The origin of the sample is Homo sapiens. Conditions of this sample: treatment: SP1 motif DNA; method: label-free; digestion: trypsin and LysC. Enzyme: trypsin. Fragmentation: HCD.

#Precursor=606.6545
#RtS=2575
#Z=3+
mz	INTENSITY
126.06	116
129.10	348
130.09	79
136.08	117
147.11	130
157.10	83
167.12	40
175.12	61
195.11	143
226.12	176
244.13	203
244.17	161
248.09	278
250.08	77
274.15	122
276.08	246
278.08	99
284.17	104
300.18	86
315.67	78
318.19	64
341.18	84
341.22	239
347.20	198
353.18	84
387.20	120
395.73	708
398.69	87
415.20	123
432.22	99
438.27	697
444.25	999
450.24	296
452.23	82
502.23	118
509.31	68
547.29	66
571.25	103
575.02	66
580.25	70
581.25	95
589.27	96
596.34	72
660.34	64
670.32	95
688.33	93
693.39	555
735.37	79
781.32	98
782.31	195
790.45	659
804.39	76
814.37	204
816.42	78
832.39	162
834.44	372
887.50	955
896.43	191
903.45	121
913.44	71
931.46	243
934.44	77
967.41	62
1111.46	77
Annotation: 444.25 = y9 2+, 887.50 = y9, 395.73 = y8 2+, 438.27 = y4, 790.45 = y8, 693.39 = y7, 129.10 = y1-H2O, 450.24 = int PPPSA, 931.46 = b9, 341.22 = y3, 814.37 = b8-H2O, 244.13 = b2, 347.20 = y7 2+, 226.12 = b2-H2O, 832.39 = b8, 244.17 = y2, 195.11 = int PP, 147.11 = y1, 415.20 = int PGPY, 903.45 = a9, 502.23 = int PGPYS, 136.08 = imm. Y, 353.18 = int PPSA, 341.18 = b3, 130.09 = y1-NH3, 804.39 = a8, 596.34 = y6, 913.44 = b9-H2O, 509.31 = y5, 167.12 = int PP-CO
Top candidate: N[Deamidated]KPGPYSSVPPPSAPPPK
Chance of being right: 99%
Theoretical neutral mass: 1816.9360 Da
Precursor error: +3.1 ppm
Intensity explained: 68%
Protein: Nucleolar and coiled-body phosphoprotein 1 (NOLC1, Q14978)
Residues: 284-301